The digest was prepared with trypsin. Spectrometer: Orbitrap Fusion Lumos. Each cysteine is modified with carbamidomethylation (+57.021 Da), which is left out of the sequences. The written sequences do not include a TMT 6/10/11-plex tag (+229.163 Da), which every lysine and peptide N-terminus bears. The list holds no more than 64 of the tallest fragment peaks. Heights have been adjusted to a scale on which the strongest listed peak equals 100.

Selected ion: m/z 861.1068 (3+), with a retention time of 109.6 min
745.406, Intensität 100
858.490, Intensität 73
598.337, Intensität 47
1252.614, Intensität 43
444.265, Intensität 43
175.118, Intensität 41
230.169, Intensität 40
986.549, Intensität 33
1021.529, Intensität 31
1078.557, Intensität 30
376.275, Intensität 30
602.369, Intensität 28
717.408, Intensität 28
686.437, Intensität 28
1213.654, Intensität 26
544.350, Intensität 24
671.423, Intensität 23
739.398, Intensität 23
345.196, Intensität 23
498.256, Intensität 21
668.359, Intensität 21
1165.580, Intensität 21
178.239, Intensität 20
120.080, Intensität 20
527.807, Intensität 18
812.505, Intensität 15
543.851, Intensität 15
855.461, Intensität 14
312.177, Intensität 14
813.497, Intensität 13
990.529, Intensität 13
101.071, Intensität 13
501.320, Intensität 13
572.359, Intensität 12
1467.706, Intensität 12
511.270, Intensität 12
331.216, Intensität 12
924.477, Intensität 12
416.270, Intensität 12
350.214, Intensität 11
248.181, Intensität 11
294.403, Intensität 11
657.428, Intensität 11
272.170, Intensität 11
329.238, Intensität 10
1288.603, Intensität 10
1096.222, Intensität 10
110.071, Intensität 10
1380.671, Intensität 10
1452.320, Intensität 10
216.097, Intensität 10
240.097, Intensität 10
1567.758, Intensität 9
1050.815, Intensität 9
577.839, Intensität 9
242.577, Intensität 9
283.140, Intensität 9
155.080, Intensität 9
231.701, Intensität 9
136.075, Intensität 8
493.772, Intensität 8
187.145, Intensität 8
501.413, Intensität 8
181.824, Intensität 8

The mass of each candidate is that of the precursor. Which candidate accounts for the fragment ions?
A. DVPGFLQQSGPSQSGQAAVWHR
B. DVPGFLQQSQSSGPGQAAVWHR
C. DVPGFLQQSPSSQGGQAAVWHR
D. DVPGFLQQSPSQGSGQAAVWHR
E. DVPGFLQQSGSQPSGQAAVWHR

Candidate B, DVPGFLQQSQSSGPGQAAVWHR. Number of matched b and y ions: 14 for A, 19 for B, 14 for C, 14 for D and 14 for E.

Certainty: 99%
Fragment ions: y1 = 175.12; y2 = 312.18; y3 = 498.26; y5 = 668.36; y6 = 739.40; y8 = 924.48; y9 = 1021.53; y9++ = 511.27; y10 = 1078.56; y11 = 1165.58; y12 = 1252.61; y13 = 1380.67; y14 = 1467.71; b1 = 345.20; b2 = 444.27; b4 = 598.34; b5 = 745.41; b6 = 858.49; b7 = 986.55; a2 = 416.27; a5 = 717.41; int. PG = 155.08; int. QS = 216.10; int. PGQ = 283.14; imm(Q) = 101.07; imm(H) = 110.07; imm(F) = 120.08; whole tag = 230.17